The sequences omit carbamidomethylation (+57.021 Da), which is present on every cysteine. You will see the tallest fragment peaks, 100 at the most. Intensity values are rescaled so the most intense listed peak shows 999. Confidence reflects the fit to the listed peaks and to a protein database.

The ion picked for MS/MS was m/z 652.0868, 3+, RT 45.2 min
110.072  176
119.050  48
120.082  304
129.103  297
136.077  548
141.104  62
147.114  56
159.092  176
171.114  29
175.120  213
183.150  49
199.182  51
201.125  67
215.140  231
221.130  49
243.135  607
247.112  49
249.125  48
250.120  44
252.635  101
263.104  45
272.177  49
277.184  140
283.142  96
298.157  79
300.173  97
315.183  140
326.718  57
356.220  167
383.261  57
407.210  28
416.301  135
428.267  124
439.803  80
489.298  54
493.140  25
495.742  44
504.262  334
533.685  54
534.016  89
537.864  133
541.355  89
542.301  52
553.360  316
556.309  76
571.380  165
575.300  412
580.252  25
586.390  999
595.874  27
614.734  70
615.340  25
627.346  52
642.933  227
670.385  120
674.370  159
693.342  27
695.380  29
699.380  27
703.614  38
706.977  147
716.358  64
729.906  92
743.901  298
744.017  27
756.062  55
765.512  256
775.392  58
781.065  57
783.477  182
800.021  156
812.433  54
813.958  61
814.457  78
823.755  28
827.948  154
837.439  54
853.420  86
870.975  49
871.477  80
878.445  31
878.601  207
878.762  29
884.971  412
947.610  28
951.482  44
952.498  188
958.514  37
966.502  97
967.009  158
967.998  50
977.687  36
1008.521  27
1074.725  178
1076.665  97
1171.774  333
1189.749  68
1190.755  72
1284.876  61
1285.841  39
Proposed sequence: IEIWKLPPVLLVHLKR
Estimated confidence: 0.99
Next best: none
Mods: none
Calculated monoisotopic mass: 1953.2292 Da
Precursor error: +4.8 ppm
Explained intensity: 51%
Backbone bonds with an ion: 13 of 15
Protein: Ubiquitin carboxyl-terminal hydrolase 8 (USP8, P40818)
Location: 998-1013
Species: Homo sapiens
Fragment annotation: 110.072 [immonium H], 159.092 [immonium W], 175.120 [y1], 215.140 [a2], 243.135 [b2], 272.177 [int IW-CO], 277.184 [y4(2+)], 300.173 [int IW], 315.183 [int WK], 326.718 [y5(2+)], 356.220 [b3], 383.261 [y6(2+)], 416.301 [y3], 428.267 [int IWK], 439.803 [y7(2+)], 489.298 [b8(2+)], 533.685 [y13(3+)], 534.016 [y13(3+)+i], 537.864 [y9(2+)], 541.355 [int IWKL], 542.301 [b4], 553.360 [y4], 571.380 [y14(3+)], 586.390 [y10(2+)], 642.933 [y11(2+)], 706.977 [y12(2+)], 765.512 [y6], 783.477 [b6], 800.021 [y13(2+)], 878.601 [y7], 1074.725 [y9], 1076.665 [b9], 1171.774 [y10], 1189.749 [b10], 1190.755 [b10+i]

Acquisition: The sample derives from Homo sapiens. Digestion: trypsin. Fragmentation method: HCD.